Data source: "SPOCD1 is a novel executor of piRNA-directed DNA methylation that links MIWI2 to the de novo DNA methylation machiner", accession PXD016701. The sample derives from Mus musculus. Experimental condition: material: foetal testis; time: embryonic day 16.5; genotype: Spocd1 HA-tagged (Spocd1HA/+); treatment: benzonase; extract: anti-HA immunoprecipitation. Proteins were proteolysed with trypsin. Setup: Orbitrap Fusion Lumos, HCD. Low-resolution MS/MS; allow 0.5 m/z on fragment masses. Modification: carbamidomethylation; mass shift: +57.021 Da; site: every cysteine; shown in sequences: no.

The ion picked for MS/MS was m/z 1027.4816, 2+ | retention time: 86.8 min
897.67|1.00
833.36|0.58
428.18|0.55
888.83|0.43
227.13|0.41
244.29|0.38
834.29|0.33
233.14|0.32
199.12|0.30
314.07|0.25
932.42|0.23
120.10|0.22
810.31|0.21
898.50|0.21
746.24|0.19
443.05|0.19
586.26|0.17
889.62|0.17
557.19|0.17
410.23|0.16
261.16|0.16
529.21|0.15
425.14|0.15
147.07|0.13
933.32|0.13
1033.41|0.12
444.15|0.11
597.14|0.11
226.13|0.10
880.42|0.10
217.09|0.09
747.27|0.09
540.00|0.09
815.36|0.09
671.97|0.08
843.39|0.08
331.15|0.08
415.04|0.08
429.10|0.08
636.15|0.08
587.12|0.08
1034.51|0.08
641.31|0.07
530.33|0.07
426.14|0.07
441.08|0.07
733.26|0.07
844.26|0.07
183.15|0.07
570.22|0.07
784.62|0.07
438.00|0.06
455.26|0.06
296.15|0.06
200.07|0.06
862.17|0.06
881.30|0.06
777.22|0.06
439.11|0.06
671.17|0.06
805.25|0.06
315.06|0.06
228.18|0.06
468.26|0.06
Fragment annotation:
y1 +K: 147.07
y2 +P: 244.29
y3 +S: 331.15
y4 +P: 428.18
y5 +T: 529.21
y6 +G: 586.26
y7 +C: 746.24
y8 +S: 833.36
y9 +V: 932.42
y10 +T: 1033.41
y17²⁺: 897.67
b2 +FL: 261.16
y2-H2O: 226.13
y2-NH3: 227.13
y3-NH3: 314.07
y4-H2O: 410.23
y8-H2O: 815.36
b5-NH3: 557.19
a2: 233.14
y4 13C: 429.10
y5 13C: 530.33
y6 13C: 587.12
y7 13C: 747.27
y8 13C: 834.29
y9 13C: 933.32
y10 13C: 1034.51
Putative peptide: FLPESENGFTVSCGTPSPK (99%)
Modified residues: only the fixed ones | Elemental formula: C90H136N22O31S | Cleavages seen: 11 of 18 | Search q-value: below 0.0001 | Protein: Signal peptide, CUB and EGF-like domain-containing protein 3 (Scube3, Q66PY1) | Protein's organism: Mus musculus | Order not fixed by the main ion series: F1-L2, P3-F9